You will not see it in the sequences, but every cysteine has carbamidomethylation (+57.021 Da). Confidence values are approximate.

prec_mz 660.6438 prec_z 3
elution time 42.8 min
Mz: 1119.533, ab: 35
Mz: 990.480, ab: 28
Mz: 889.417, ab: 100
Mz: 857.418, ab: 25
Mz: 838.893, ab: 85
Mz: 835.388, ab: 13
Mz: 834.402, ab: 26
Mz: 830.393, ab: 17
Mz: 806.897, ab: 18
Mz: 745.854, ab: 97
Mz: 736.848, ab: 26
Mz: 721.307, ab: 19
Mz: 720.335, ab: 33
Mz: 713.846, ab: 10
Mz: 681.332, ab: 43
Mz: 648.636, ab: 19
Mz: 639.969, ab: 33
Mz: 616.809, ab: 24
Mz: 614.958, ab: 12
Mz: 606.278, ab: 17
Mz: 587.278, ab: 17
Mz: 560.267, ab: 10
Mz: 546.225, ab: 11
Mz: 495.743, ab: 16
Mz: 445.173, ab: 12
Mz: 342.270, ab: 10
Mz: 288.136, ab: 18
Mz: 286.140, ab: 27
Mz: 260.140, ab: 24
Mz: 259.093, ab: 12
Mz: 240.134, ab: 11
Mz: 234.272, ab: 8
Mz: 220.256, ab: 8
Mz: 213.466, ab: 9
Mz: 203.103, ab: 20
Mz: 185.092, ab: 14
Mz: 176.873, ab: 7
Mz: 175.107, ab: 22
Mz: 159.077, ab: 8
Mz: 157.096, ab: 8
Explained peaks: 606.278 [y4]; 721.307 [y5 +D]; 834.402 [y6 +L]; 990.480 [y8 +GV]; 495.743 [y8++]; 1119.533 [y9 +E]; 560.267 [y9++]; 616.809 [y10++ +I]; 681.332 [y11++ +E]; 745.854 [y12++ +E]; 838.893 [y13++ +W]; 889.417 [y14++ +T]; 203.103 [b2 +TT]; 736.848 [y12-H2O++]; 806.897 [y13-CH4SO++]; 857.418 [y14-CH4SO++]; 185.092 [b2-H2O]; 286.140 [b3-H2O]; 175.107 [a2]; 157.096 [internal-GV]; 259.093 [internal-EE]; 260.140 [internal-TW-CO]; 288.136 [internal-TW]; 445.173 [internal-WEE]
Interpretation: TTTWEEIEGVLDHM[Oxidation]FR
ID confidence: 99%
Formula: C87H130N22O29S | Precursor mass error: +0.0 ppm | Matched intensity: 76% | Bonds covered: 10 of 15 | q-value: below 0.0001

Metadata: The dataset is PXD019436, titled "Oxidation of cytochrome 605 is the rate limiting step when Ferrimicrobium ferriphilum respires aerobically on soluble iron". Origin (species): Ferrimicrobium acidiphilum DSM 19497. Peptides were generated by digestion with trypsin. The instrument was Orbitrap Fusion, and the fragmentation method was HCD.